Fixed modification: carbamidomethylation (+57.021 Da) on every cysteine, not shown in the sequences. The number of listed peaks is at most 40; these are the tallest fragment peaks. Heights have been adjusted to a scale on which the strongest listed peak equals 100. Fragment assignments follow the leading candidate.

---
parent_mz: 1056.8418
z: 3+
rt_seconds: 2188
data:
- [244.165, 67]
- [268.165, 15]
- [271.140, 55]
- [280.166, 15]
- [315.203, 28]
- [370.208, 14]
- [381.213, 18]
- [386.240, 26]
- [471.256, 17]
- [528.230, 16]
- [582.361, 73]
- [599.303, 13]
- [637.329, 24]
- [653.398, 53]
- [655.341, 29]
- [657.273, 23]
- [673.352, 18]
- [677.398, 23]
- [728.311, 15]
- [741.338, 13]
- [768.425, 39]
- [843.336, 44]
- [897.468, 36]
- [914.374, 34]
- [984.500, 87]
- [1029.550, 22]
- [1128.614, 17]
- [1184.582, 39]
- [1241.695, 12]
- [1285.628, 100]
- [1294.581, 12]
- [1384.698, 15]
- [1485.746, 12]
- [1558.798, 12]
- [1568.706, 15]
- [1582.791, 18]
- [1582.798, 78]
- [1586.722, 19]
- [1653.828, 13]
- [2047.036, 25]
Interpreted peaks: y2 (244.165), y3 (315.203), y4 (386.240), y6 (582.361), y7 (653.398), y8 (768.425), y9 (897.468), y10 (984.500), y12 (1184.582), y13 (1285.628), y14 (1384.698), y15 (1485.746), y16 (1582.798), y17 (1653.828), b3 (271.140), b4 (370.208), b5 (471.256), b7 (673.352), b16 (1586.722), b7-H2O (655.341), b16-H2O (1568.706), int(APV) (268.165), int(PETEA) (528.230), int(PTVTEA) (599.303), int(PETEAE) (657.273)
Leading candidate: AQAVTTTPETEAEADAPTVTEASEDAPVAAPK
Match probability: 0.99
Calculated monoisotopic mass: 3167.4994 Da
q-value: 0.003
Protein: Plastid ribosomal protein L19 (LOC112273357, A0A2K1IVI1)
Measured neutral mass: 3167.504 Da
Termini: one end was not made by the enzyme
Residues whose order the peaks leave open: A1-A3, P8-D15, E21-A22, P27-V28, P31-K32

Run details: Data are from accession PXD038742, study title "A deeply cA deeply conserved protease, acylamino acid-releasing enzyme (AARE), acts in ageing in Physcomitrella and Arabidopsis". The study examines the role of acylamino acid-releasing enzymes (AARE), proteases acting on oxidized proteins, in plant ageing in the moss Physcomitrella and in Arabidopsis. Proteomics here covers immunoprecipitations of Citrine-tagged PpAARE isoforms from Physcomitrella protonema to identify the tagged protein and its interaction partners, including other AARE isoforms. Sample details: organism: Physcomitrella patens. The proteins were cleaved with trypsin. Mass spectrometer used: Q Exactive.